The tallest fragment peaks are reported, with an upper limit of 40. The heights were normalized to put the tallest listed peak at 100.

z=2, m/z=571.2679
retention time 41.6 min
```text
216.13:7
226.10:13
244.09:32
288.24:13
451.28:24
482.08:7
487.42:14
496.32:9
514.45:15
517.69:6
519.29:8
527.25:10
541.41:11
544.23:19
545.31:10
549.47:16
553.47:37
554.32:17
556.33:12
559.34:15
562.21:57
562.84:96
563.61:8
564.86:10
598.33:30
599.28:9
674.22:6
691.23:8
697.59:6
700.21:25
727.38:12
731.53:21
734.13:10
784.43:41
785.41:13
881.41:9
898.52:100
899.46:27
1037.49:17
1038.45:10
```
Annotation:
ion	m/z
y(2) +LR	288.24
y(3) +Y	451.28
y(4) +F	598.33
y(5) +E	727.38
y(6) +G	784.43
y(7) +N	898.52
y(8)^2+ +E	514.45
b(2) +NE	244.09
b(5) +NGE	544.23
b(6) +F	691.23
y(7)-NH3	881.41
b(2)-H2O	226.10
b(5)-NH3	527.25
b(6)-NH3	674.22
a(2)	216.13
parent-H2O^2+	562.21
y(4) isotope	599.28
y(6) isotope	785.41
y(7) isotope	899.46
Sequences that fit:
1. NENGEFYLR (prob. 99%)
Chemical formula: C50H72N14O17 | Monoisotopic mass: 1140.5200 Da | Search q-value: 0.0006 | Protein match: EGF-containing fibulin-like extracellular matrix protein 1 (EFEMP1, Q12805) | Protein positions: 432-440 | Observed mass: 1140.521 Da

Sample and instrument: Sample origin: Homo sapiens. Experimental condition: method: Orbitrap Fusion Lumos, trypsin digest, CID. enzyme=trypsin. Precursor fragmentation: CID. Expect fragment mass errors of up to 0.5 m/z.